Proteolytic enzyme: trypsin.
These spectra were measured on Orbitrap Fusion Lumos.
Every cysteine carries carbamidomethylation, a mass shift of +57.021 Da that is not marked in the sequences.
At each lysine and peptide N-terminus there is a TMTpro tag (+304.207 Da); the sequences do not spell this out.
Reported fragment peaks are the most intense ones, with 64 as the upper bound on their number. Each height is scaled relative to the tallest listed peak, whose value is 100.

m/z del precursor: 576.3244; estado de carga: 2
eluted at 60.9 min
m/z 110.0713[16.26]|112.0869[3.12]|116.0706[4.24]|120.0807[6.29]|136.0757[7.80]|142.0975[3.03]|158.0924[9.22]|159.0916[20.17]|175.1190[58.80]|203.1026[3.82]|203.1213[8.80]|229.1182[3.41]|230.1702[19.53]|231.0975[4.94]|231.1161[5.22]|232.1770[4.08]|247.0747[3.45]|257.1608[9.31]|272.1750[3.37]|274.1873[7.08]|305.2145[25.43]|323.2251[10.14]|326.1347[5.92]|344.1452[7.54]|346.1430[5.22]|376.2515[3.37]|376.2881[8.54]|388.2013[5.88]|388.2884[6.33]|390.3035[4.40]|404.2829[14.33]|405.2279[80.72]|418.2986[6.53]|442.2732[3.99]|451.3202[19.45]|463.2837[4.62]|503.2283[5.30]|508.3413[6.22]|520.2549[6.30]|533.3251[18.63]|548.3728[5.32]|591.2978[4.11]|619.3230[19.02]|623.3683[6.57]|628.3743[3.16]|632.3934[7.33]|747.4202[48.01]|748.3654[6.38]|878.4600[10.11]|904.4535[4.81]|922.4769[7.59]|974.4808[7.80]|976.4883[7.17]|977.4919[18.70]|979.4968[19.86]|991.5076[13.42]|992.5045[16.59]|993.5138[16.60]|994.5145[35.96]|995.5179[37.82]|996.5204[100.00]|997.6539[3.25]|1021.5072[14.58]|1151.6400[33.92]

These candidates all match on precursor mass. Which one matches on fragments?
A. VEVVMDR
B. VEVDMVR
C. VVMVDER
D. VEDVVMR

B - VEVDMVR.

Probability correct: 0.99
Peaks accounted for: 112.0869 imm R-NH3 | 158.0924 y1-NH3 | 175.1190 y1 | 257.1608 y2-NH3 | 274.1873 y2 | 305.2145 cleaved tag | 326.1347 EVD-H2O internal | 344.1452 EVD internal | 346.1430 VDM internal | 376.2881 a1 | 388.2013 y3-NH3 | 404.2829 b1 | 405.2279 y3 | 503.2283 y4-NH3 | 520.2549 y4 | 533.3251 b2 | 619.3230 y5 | 632.3934 b3 | 747.4202 b4 | 748.3654 y6 | 878.4600 b5 | 1151.6400 parent